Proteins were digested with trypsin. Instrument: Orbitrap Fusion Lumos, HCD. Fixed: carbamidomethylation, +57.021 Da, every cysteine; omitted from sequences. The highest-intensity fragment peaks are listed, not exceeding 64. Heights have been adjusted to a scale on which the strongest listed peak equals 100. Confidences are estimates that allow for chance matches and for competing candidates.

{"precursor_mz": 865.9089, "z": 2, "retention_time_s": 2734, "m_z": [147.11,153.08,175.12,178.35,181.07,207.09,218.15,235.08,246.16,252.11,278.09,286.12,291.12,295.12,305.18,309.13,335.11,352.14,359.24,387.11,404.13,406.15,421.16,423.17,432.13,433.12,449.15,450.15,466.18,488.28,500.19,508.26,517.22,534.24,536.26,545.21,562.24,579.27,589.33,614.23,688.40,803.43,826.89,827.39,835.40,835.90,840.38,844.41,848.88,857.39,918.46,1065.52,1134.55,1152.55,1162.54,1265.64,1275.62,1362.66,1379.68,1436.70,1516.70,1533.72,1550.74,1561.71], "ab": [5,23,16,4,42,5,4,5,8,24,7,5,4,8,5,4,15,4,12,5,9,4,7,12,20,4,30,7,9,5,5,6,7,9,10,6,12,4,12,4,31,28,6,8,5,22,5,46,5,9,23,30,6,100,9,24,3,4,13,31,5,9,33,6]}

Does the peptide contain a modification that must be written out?
Yes, modified as follows: carbamylation on the N-terminus.

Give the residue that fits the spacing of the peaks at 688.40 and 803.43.
The two peaks differ by 115.03; this matches aspartate (D), residue mass 115.03.

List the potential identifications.
[Carbamyl]-HNGNISFDDVTEIAR
Posterior probability: 0.90

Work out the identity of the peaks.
{"y10": 1152.55, "b1": 181.07, "y14": 1550.74, "y13": 1436.70, "y6": 688.40, "b4-17": 449.15, "y9": 1065.52, "y7": 803.43, "y11": 1265.64, "a1": 153.08, "y8": 918.46, "y1": 175.12, "b3-17": 335.11, "y12": 1379.68, "b5-17": 562.24, "y5": 589.33, "y3": 359.24, "prec-17^2": 857.39, "b4": 466.18, "y14-17": 1533.72, "y2": 246.16, "b2": 295.12, "b2-17": 278.09, "y10-18": 1134.55, "y4": 488.28, "int(NGN)": 286.12, "b3": 352.14, "y12-17": 1362.66, "b5": 579.27}